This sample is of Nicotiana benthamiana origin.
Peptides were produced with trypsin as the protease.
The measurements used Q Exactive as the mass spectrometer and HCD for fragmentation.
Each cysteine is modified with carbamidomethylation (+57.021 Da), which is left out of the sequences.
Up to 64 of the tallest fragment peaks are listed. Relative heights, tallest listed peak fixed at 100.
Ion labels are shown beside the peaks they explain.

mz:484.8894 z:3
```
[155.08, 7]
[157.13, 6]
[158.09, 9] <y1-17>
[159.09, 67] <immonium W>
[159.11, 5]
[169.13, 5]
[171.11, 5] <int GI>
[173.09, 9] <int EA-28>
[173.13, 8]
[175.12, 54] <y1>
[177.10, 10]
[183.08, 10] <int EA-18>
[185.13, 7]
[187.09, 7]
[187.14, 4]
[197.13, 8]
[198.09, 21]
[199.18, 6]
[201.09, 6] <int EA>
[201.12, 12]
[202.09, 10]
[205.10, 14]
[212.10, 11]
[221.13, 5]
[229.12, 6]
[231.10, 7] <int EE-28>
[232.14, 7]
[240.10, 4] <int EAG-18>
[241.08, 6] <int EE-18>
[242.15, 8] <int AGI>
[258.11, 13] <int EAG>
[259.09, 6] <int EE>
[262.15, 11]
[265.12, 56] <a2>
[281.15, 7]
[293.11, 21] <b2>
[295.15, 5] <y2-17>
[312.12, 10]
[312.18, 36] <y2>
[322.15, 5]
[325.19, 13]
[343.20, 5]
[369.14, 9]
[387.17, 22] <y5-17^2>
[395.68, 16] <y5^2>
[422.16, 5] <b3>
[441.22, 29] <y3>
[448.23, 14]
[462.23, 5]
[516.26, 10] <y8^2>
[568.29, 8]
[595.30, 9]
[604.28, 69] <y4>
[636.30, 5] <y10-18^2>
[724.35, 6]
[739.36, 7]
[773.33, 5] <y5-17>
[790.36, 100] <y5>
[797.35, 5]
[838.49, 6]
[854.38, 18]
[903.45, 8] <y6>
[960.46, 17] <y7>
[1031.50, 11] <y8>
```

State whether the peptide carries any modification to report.
Negative.

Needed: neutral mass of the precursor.
Subtract 1.00728 from the m/z and multiply the result by 3: 1451.646 Da.

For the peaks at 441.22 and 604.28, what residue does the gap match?
The spacing of 163.06 matches tyrosine (Y), whose residue mass is 163.06.

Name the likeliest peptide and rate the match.
YEEAGIWYEHR, very strong, 99%

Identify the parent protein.
Isocitrate dehydrogenase [NADP] (P50218, Nicotiana tabacum), residues 241 to 251 (shared; other genes: 1).

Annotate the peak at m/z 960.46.
That peak, m/z 960.46, is y7: the last 7 residues (GIWYEHR), charge 1+.

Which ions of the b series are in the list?
b2 and b3.